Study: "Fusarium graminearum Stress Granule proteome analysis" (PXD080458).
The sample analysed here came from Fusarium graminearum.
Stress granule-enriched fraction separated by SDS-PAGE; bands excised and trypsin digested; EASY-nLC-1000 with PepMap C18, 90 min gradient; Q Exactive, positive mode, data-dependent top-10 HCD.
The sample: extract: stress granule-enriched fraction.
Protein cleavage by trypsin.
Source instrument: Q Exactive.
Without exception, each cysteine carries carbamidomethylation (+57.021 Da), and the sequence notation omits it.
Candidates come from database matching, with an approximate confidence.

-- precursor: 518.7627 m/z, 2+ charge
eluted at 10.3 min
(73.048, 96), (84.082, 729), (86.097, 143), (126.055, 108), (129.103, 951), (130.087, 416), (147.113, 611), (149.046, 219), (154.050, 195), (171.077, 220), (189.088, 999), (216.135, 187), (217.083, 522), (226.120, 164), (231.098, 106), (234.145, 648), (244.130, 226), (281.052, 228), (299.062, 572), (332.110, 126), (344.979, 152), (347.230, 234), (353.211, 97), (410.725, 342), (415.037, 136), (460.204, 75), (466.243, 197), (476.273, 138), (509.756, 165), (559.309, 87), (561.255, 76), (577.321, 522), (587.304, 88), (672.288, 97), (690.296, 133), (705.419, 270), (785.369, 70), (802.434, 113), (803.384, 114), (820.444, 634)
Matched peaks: y1 147.113, y2 234.145, y3 347.230, y4 476.273, y5 577.321, y6 705.419, y6 2+ 353.211, y7 820.444, y7 2+ 410.725, b2 217.083, b3 332.110, b4 460.204, b5 561.255, b6 690.296, b7 803.384, y1-H2O 129.103, y1-NH3 130.087, y2-H2O 216.135, y5-H2O 559.309, y7-H2O 802.434, y8-H2O 2+ 466.243, b6-H2O 672.288, b7-H2O 785.369, a2 189.088, precursor-H2O 2+ 509.756, internal TE 231.098, internal DK 244.130, imm. K-NH3 84.082, imm. L/I 86.097
Ranked matches:
#1 SEDKTELSK	99%
Backbone bonds with an ion: 7 of 8
Neutral mass: 1035.511 Da
Residues whose order the peaks leave open: S1-E2